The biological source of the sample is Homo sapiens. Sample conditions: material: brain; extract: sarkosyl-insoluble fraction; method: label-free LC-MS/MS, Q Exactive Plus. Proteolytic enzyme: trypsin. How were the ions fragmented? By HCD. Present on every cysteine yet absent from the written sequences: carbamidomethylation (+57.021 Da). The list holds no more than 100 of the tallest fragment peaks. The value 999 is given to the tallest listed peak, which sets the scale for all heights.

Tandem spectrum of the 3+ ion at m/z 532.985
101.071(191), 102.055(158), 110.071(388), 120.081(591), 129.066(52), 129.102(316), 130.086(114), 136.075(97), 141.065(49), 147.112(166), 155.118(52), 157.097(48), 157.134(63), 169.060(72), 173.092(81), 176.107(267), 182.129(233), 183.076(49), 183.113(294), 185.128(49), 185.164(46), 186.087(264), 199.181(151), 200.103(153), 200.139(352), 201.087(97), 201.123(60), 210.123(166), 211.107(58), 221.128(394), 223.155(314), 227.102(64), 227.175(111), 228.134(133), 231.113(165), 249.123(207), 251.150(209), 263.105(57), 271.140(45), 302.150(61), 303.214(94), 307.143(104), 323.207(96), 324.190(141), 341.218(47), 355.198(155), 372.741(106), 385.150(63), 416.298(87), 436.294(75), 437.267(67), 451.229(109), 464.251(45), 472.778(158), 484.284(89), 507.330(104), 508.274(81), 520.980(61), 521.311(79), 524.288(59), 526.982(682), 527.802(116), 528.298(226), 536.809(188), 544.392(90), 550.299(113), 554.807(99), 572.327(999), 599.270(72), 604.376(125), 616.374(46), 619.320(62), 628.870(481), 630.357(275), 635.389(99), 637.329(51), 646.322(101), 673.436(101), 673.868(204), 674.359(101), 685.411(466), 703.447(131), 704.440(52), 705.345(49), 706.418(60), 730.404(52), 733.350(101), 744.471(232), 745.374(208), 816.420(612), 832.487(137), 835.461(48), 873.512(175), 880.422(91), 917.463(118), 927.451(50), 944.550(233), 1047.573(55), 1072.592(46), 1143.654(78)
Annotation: y1 147.112 | y2 303.214 | y3 416.298 | y4 544.392 | y5 673.436 | y6 744.471 | y6(2+) 372.741 | y7 873.512 | y8 944.550 | y8(2+) 472.778 | y9(2+) 536.809 | y10 1143.654 | y10(2+) 572.327 | y11(2+) 628.870 | y12(2+) 685.411 | b2 228.134 | b3 341.218 | y1-H2O 129.102 | y1-NH3 130.086 | y9-H2O(2+) 527.802 | y9-NH3(2+) 528.298 | b2-H2O 210.123 | b2-NH3 211.107 | b3-H2O 323.207 | b3-NH3 324.190 | b4-H2O 436.294 | b5-H2O 507.330 | b6-H2O 635.389 | b7-H2O 706.418 | b8-H2O 835.461 | a1 101.071 | a2 200.139 | precursor-H2O(3+) 526.982 | LA-CO internal 157.134 | AE-CO internal 173.092 | AE-H2O internal 183.076 | LA internal 185.128 | LL-CO internal 199.181 | AQ internal 200.103 | AE internal 201.087 | LL internal 227.175 | AQA internal 271.140 | imm. E 102.055
What it could be:
1) QVLLAQAEAEKIRK	confident, 99%
Modifications: none; Formula: C70H125N21O21; Calculated monoisotopic mass: 1595.9359 Da; Matched intensity: 49%; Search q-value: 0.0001; Neutral mass: 1595.933 Da
Likely co-fragmented peptide: HIAEVSQEVTRSLK (3+, m/z 532.96): b2 251.150 | b4 451.229 | b5 550.299 | y5 604.376 | b6 637.329 | y6 703.447 | y7 832.487 | y9 1047.573